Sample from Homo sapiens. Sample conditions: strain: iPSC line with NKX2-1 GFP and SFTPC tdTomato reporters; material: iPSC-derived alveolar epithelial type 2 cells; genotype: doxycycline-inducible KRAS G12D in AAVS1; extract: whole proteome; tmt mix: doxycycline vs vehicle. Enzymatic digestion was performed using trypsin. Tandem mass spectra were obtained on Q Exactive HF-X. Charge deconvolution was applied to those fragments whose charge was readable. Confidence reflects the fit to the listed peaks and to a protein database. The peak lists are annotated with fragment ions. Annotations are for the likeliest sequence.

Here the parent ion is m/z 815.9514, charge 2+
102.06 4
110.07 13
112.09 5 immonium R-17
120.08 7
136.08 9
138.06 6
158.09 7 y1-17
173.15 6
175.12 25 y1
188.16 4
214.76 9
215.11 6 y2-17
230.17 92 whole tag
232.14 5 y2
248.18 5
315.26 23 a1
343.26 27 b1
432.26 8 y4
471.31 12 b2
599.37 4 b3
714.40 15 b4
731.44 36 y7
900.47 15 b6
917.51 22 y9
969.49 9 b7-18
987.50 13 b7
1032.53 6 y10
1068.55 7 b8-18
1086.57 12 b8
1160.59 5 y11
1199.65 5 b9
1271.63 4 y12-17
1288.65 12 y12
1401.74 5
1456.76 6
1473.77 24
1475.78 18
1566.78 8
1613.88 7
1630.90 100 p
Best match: [TMT6plex]-IQQDADSVITVGR
Confidence in the match: 99%
Lower-ranked matches: -
Modified residues: a TMT 6/10/11-plex tag on the N-terminus
Precursor error: -0.4 ppm
Matched intensity: 78%
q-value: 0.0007
Protein: Golgi resident protein GCP60 (ACBD3, Q9H3P7)
Protein's organism: Homo sapiens
Order not shown by the fragments: A5-D6, T10-V11